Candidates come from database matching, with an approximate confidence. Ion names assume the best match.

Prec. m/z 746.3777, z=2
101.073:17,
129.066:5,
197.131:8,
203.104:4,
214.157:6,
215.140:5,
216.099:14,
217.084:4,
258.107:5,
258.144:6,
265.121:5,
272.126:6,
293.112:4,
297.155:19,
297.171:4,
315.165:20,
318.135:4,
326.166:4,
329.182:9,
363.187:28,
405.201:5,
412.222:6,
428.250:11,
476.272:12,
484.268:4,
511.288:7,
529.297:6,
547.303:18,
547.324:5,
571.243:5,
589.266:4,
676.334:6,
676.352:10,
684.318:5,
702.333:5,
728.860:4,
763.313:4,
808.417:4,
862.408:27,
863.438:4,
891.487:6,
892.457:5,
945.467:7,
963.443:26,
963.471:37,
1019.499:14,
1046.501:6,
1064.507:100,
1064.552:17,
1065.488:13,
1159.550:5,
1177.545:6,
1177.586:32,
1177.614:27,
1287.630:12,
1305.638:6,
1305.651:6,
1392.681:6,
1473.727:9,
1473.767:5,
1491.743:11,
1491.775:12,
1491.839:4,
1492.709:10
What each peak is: y3+ +SEK at 363.187 | y4+ +L at 476.272 | y5+ +A at 547.303 | y6+ +E at 676.352 | y8+ +DA at 862.408 | y9+ +T at 963.471 | y10+ +T at 1064.507 | y11+ +L at 1177.586 | y12+ +Q at 1305.651 | y13+ +S at 1392.681 | b3+ +VSQ at 315.165 | b4+ +L at 428.250 | b5+ +T at 529.297 | b9+ at 945.467 | y2-H2O+ at 258.144 | y10-H2O+ at 1046.501 | y12-H2O+ at 1287.630 | b3-H2O+ at 297.155 | b5-H2O+ at 511.288 | precursor+ at 1491.743 | TT internal at 203.104 | LT internal at 215.140 | SQ internal at 216.099 | AEA internal at 272.126 | SQL internal at 329.182
Match: VSQLTTDAEALSEK, very high, 99%
Elemental formula: C62H106N16O26
Precursor error: -3.7 ppm
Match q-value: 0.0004
Observed mass: 1490.741 Da

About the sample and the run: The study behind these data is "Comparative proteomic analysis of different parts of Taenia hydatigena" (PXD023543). The material is from Taenia hydatigena. Cyst parts ground in liquid nitrogen with protease inhibitors, centrifuged, filtered; SDS-PAGE, gel bands in-gel digested; nanoLC-MS/MS on LTQ Orbitrap Velos, DDA top 8, HCD; Mascot search against Taenia solium database, iBAQ label-free quantification. Digestion enzyme: trypsin.